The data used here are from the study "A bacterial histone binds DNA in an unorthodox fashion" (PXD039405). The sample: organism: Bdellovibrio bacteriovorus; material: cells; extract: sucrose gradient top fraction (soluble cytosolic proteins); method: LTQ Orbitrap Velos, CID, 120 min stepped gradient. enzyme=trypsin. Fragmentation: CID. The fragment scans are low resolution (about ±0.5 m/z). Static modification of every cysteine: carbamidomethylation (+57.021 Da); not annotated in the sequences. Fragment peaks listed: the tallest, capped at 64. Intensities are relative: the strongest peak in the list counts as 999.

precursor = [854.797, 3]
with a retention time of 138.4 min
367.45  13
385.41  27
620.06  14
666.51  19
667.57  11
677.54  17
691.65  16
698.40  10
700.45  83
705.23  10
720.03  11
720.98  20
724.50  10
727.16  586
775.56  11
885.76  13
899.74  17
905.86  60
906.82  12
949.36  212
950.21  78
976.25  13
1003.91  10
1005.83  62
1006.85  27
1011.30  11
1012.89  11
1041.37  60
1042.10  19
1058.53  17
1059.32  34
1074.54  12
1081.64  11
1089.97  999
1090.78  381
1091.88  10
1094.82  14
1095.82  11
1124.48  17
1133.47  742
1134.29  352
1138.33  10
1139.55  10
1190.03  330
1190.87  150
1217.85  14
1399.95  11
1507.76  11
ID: ALISPALSELEAYGLILMTEDGKK
Assignment confidence: 90%
Runners-up: n/a
PTMs: none; Monoisotopic mass: 2561.3662 Da; Share of listed intensity explained: 67%; Backbone bonds with an ion: 7 of 23; Taxon: Bdellovibrio bacteriovorus; Observed mass: 2561.369 Da; Residues whose order the peaks leave open: A1-L2, E9-K24
Peak identities: 385.41 = b4, 720.98 = y20-H2O+++, 727.16 = y20+++, 905.86 = y16++, 949.36 = y17++, 1005.83 = y18++, 1041.37 = y19++, 1089.97 = y20++, 1133.47 = y21++, 1190.03 = y22++